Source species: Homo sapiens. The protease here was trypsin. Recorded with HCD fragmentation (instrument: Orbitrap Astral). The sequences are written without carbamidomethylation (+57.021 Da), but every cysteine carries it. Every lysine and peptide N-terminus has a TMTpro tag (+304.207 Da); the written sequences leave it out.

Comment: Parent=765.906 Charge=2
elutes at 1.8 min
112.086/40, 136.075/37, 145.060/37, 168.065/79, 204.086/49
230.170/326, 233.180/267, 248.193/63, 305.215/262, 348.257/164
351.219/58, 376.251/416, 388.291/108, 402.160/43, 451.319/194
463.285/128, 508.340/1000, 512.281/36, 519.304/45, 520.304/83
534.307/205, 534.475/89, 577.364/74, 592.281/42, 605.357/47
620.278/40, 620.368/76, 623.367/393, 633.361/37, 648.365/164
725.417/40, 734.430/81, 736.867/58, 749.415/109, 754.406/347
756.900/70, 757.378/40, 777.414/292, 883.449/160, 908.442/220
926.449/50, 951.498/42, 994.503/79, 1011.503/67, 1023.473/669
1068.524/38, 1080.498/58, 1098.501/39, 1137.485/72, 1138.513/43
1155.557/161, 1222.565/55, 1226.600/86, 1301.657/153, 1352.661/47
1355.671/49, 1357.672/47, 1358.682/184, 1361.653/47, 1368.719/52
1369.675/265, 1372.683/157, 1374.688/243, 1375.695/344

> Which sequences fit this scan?
ASGQEMN[Deamidated]GK - 0.99

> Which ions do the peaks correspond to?
internal SG 145.060
tag ion 305.215
a1 348.257
b1 376.251
internal SGQE 402.160
y1 451.319
b2 463.285
y2 508.340
b3 520.304
y3-H2O 605.357
a4 620.368
y3 623.367
b4 648.365
a5 749.415
y4 754.406
precursor-H2O++ 756.900
b5 777.414
y5 883.449
b6 908.442
y6 1011.503
b7 1023.473
y7 1068.524
b8 1080.498
y8 1155.557